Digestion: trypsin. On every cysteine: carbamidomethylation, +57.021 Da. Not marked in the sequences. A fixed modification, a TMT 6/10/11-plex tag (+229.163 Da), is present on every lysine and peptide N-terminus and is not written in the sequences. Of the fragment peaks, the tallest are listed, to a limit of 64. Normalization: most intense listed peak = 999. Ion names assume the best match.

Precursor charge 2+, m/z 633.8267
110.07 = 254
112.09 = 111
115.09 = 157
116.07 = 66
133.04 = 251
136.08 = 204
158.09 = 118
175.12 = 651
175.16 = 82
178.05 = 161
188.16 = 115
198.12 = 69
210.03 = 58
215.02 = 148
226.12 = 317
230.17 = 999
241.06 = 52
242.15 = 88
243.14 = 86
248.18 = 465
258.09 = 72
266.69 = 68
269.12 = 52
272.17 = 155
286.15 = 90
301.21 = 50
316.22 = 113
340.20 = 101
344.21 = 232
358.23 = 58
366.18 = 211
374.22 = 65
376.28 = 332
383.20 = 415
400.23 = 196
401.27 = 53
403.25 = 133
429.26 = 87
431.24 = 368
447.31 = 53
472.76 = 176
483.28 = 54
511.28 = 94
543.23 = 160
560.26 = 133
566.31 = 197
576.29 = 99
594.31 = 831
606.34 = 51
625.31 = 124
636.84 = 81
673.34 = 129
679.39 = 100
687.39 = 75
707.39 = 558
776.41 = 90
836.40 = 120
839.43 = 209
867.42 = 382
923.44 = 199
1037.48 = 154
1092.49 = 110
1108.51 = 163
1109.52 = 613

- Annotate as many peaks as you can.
  175.12 = y1 | 400.23 = y3 | 560.26 = y4 | 673.34 = y5 | 836.40 = y6 | 923.44 = y7 | 344.21 = b1 | 431.24 = b2 | 594.31 = b3 | 707.39 = b4 | 867.42 = b5 | 158.09 = y1-NH3 | 286.15 = y2-NH3 | 383.20 = y3-NH3 | 543.23 = y4-NH3 | 576.29 = b3-H2O | 316.22 = a1 | 403.25 = a2 | 566.31 = a3 | 679.39 = a4 | 839.43 = a5 | 625.31 = prec-NH3++ | 198.12 = PQ-CO internal | 226.12 = PQ internal | 258.09 = CP internal | 112.09 = imm R-NH3 | 133.04 = imm C(cam) | 136.08 = imm Y | 230.17 = tag ion

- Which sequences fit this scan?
  NSYICPQR [confident]

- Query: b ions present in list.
  b1, b2, b3, b4 and b5.

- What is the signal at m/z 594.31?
  m/z 594.31 is identified as b3, representing the first 3 residues (NSY), charge 1+.

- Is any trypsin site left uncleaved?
  No.

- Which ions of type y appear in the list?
  y1, y3, y4, y5, y6 and y7.